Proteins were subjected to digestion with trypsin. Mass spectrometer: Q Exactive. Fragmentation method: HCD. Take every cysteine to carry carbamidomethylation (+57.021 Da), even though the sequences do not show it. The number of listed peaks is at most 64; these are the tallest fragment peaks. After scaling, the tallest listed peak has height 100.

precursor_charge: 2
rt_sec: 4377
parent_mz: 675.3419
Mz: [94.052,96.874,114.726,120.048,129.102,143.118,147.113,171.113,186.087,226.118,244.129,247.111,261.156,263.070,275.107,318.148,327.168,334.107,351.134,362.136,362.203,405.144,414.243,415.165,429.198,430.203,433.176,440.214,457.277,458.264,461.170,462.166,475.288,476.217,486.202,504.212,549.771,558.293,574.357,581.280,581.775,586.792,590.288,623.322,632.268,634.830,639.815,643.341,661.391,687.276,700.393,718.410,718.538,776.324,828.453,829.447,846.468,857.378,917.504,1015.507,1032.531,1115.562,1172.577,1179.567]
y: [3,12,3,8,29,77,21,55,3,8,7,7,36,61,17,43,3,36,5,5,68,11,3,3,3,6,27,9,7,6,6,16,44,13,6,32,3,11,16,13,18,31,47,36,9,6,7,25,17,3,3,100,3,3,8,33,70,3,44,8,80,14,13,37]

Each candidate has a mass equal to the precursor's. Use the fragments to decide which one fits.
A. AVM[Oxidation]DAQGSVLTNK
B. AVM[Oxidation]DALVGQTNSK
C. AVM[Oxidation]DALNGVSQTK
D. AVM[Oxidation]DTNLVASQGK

A fits best. Matching the b and y ions to the spectrum gives 19 for A, 11 for B, 11 for C and 9 for D.

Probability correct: 99%
Assigned peaks: y1 at 147.113, y2 at 261.156, y3 at 362.203, y4 at 475.288, y5 at 574.357, y6 at 661.391, y7 at 718.410, y8 at 846.468, y9 at 917.504, y10 at 1032.531, y11 at 1179.567, y11^2 at 590.288, y12^2 at 639.815, b2 at 171.113, b3 at 318.148, b4 at 433.176, b5 at 504.212, b6 at 632.268, b8 at 776.324, y1-18 at 129.102, y2-17 at 244.129, y4-18 at 457.277, y4-17 at 458.264, y7-18 at 700.393, y8-18 at 828.453, y8-17 at 829.447, y10-17 at 1015.507, y11-18^2 at 581.280, y11-17^2 at 581.775, b4-18 at 415.165, b5-64 at 440.214, b5-18 at 486.202, b9-18 at 857.378, a2 at 143.118, a5 at 476.217, prec-64^2 at 643.341, int(QG) at 186.087, int(VM[Oxidation]) at 247.111, int(M[Oxidation]D) at 263.070, int(M[Oxidation]DA) at 334.107, int(VM[Oxidation]D) at 362.136, int(M[Oxidation]DAQ) at 462.166